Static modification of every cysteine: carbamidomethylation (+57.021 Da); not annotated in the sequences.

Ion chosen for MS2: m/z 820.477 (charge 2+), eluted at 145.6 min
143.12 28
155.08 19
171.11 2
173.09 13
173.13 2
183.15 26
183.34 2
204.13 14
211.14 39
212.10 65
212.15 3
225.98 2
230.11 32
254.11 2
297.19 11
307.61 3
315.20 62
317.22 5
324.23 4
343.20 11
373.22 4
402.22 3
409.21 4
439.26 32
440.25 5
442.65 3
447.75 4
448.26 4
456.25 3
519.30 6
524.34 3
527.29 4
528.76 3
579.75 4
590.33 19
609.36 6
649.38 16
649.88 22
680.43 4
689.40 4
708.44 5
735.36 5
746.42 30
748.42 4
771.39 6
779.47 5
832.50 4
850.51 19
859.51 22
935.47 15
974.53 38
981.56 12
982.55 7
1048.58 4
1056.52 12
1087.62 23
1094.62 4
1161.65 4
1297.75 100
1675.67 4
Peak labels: 143.12 is int(GI-CO) | 155.08 is b2-H2O | 171.11 is int(GI) | 173.09 is b2 | 183.15 is int(IP-CO) | 204.13 is y2 | 211.14 is int(IP) | 212.10 is b3-H2O | 230.11 is b3 | 315.20 is a4 | 317.22 is y3 | 324.23 is int(IPL) | 343.20 is b4 | 439.26 is int(PLID) | 440.25 is b5 | 448.26 is y4 | 519.30 is y5 | 590.33 is y6 | 609.36 is int(PLIDLG) | 649.38 is y13^2 | 649.88 is y13^2 isotope | 689.40 is y7 | 746.42 is y8 | 859.51 is y9 | 974.53 is y10 | 1087.62 is y11 | 1297.75 is y13
Sequence: ATGIPLIDLGVAAMLGK, probability 99%
PTMs: none
Formula: C74H130N18O21S
Monoisotopic mass: 1638.9379 Da
Share of listed intensity explained: 79%
Backbone bonds with an ion: 14 of 16
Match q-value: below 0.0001
Source protein: Carbamoyl phosphate synthase large subunit (carB, A0A1Z3NB39)
Position in protein: 845-861
Species: Bdellovibrio bacteriovorus
Observed mass: 1638.939 Da
Order taken from the database: A1-T2, G16-K17

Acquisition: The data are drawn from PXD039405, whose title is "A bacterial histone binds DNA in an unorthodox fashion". The sample: organism: Bdellovibrio bacteriovorus; material: cells; extract: whole cell extract; method: Q Exactive, HCD, 120 min gradient. Protein cleavage by trypsin. Peptide fragmentation: HCD.